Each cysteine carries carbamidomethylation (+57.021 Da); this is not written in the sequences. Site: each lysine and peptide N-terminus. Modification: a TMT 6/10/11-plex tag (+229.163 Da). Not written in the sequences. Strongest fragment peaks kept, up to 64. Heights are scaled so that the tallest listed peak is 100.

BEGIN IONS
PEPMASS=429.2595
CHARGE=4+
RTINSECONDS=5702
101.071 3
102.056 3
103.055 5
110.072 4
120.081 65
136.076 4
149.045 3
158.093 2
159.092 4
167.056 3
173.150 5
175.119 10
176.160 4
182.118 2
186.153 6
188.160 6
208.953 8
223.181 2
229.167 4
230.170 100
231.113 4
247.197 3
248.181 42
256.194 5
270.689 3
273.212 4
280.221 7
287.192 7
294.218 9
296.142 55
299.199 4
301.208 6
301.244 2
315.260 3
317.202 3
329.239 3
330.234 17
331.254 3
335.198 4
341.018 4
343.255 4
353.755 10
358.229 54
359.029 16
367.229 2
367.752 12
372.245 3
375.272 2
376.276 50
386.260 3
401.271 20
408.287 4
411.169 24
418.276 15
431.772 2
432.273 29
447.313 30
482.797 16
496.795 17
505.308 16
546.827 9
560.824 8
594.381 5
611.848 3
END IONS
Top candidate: KFEEQFAK [99%]
Monoisotopic mass: 1713.0070 Da | Matched intensity: 42% | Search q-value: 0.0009 | Residues the ladder does not order: none
Fragment matches: imm(Q) 101.071 | imm(E) 102.056 | imm(F) 120.081 | tag ion 230.170 | b1(2+) 294.218 | b2(2+) 367.752 | y1 376.276 | b3(2+) 432.273 | y2 447.313 | b4(2+) 496.795 | b5(2+) 560.824 | y3 594.381

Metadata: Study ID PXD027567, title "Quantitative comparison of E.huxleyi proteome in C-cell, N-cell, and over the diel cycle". The origin of the sample is Emiliania huxleyi. Proteins were subjected to digestion with trypsin. Mass spectrometer: Q Exactive HF. Fragmentation method: HCD.